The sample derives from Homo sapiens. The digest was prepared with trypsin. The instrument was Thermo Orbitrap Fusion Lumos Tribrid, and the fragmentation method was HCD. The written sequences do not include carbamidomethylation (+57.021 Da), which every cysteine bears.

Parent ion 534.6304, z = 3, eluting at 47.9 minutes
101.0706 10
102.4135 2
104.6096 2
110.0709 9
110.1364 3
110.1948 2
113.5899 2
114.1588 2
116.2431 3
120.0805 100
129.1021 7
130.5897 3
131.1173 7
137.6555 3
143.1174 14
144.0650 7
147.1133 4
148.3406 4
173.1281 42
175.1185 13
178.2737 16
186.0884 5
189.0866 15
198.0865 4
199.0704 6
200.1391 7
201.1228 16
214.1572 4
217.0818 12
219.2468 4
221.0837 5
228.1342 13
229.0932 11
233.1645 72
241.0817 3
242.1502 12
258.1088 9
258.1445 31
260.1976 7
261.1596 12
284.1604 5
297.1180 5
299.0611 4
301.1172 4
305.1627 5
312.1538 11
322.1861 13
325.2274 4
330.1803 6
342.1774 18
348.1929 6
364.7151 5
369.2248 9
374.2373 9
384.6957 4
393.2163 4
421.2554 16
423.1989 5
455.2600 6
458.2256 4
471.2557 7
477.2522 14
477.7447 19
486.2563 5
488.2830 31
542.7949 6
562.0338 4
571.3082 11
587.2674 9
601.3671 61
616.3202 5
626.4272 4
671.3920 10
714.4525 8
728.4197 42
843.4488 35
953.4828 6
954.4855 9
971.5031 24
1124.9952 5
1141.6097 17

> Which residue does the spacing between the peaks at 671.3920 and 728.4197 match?
A gap of 57.0277 fits glycine (G), residue mass 57.0215.

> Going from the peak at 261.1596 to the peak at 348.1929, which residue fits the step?
Between the peaks lies a gap of 87.0333, matching serine (S), for which the residue mass is 87.0320.

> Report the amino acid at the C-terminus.
R = arginine.

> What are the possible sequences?
FISLGLQDGHLVFR
Confidence in the match: firm, 99%

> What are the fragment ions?
175.1185 [y1+ +R], 322.1861 [y2+ +F], 421.2554 [y3+ +V], 671.3920 [y5+ +HL], 728.4197 [y6+ +G], 364.7151 [y6++], 843.4488 [y7+ +D], 971.5031 [y8+ +Q], 486.2563 [y8++], 542.7949 [y9++ +L], 1141.6097 [y10+ +G], 571.3082 [y10++], 261.1596 [b2+ +FI], 348.1929 [b3+ +S], 305.1627 [y2-NH3+], 954.4855 [y8-NH3+], 477.2522 [y8-H2O++], 477.7447 [y8-NH3++], 330.1803 [b3-H2O+], 233.1645 [a2+], 173.1281 [int(IS-CO)], 201.1228 [int(IS)], 242.1502 [int(LQ)], 258.1445 [int(SLG)], 423.1989 [int(DGHL)], 101.0706 [immonium Q], 110.0709 [immonium H], 120.0805 [immonium F]

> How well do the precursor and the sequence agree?
We calculate m/z 534.6315, so the error is -2.0 ppm.

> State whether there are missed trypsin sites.
Missed sites: 0.